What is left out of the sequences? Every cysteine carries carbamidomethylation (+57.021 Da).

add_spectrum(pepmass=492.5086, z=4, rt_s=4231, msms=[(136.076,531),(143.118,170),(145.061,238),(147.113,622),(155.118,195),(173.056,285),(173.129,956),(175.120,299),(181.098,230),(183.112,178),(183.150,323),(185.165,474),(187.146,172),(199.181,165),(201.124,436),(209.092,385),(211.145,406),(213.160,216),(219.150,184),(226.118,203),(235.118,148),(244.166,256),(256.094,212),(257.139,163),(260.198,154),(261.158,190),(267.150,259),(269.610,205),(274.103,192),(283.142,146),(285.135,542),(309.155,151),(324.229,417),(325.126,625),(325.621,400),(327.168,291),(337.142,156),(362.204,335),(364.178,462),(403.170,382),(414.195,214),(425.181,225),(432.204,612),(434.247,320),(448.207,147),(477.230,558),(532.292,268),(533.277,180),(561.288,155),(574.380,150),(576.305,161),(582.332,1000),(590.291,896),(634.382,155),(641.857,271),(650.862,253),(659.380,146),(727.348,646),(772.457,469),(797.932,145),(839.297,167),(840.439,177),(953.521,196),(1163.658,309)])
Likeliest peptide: GDTVFFHPLLIHGSGQNK - 0.99
PTMs: none | Chemical formula: C90H135N25O25 | Precursor mass error: -0.4 ppm | Explained intensity: 38% | Backbone bonds with an ion: 11 of 17 | From protein: Phytanoyl-CoA dioxygenase, peroxisomal (PHYH, O14832) | Location: 253-270
Interpreted peaks:
145.061	a2
147.113	y1
173.056	b2
256.094	b3-H2O
261.158	y2
274.103	b3
324.229	internal-PLL
364.178	y7^2
432.204	internal-FFH
434.247	y12^3
532.292	y14^3
582.332	y11^2
590.291	y6
641.857	y12-H2O^2
650.862	y12^2
727.348	y7
797.932	y14^2
840.439	y8
953.521	y9
1163.658	y11

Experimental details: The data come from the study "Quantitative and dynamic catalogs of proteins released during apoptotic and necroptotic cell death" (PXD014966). Sampled organism(s): Homo sapiens. enzyme=trypsin. Fragmented by HCD.